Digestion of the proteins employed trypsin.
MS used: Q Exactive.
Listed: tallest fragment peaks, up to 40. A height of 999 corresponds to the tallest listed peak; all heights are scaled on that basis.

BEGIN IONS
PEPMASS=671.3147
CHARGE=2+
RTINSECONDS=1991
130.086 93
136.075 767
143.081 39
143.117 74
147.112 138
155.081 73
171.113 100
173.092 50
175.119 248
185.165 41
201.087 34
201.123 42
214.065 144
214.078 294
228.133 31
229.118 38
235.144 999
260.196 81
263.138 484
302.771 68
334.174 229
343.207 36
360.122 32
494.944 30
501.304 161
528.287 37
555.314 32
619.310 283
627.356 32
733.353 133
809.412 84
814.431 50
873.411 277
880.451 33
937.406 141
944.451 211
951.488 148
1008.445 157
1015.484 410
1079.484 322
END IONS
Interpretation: YVAAGM[Oxidation]NPM[Oxidation]DLK
Match probability: 0.99
Formula: C57H92N14O19S2 | Intensity explained: 76% | Bond coverage: 7 of 11 | Residues the ladder does not order: Y1-V2, G5-M6, P8-D10
Ions assigned:
a2: 235.14
immonium Y: 136.08
b2: 263.14
y10-CH4SO: 1015.48
y10: 1079.48
y5: 619.31
y8-CH4SO: 873.41
b3: 334.17
y9-CH4SO: 944.45
y9: 1008.45
y8: 937.41
y1: 147.11
y6: 733.35
int(VA): 171.11
y1-NH3: 130.09
y2: 260.20
int(VA-CO): 143.12
int(DL-CO): 201.12
int(AA): 143.08
int(DL): 229.12
int(PM[Oxidation]D): 360.12
y5-CH4SO: 555.31